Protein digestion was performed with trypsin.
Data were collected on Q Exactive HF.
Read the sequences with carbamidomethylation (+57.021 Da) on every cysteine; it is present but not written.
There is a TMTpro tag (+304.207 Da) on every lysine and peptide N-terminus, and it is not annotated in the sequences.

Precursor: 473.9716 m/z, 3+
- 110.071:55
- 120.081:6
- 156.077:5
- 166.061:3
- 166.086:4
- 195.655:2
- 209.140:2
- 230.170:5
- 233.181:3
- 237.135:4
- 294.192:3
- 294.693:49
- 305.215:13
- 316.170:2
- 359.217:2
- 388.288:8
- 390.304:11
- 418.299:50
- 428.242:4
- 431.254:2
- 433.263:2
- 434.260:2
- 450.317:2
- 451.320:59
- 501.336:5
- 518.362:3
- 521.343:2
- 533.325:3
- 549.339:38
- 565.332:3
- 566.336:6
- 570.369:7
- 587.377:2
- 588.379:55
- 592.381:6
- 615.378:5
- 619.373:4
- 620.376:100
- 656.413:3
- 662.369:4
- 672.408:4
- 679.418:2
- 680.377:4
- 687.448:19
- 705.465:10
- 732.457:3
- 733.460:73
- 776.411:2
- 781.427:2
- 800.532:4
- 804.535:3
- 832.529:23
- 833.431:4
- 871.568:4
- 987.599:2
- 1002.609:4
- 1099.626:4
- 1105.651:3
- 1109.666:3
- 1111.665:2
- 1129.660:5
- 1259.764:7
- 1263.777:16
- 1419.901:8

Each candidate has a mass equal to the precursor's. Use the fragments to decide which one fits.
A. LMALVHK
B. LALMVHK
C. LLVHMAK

The answer is A, LMALVHK.

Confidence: almost certain
Ion assignments:
110.071,Imm-H
209.140,int(VH-CO)
237.135,int(VH)
294.693,y(2)++
305.215,cleaved tag
316.170,int(MAL)
390.304,a(1)+
418.299,b(1)+
451.320,y(1)+
521.343,a(2)+
549.339,b(2)+
570.369,y(2)-H2O+
588.379,y(2)+
592.381,a(3)+
620.376,b(3)+
687.448,y(3)+
705.465,a(4)+
733.460,b(4)+
800.532,y(4)+
804.535,a(5)+
832.529,b(5)+
871.568,y(5)+
1002.609,y(6)+
1419.901,precursor+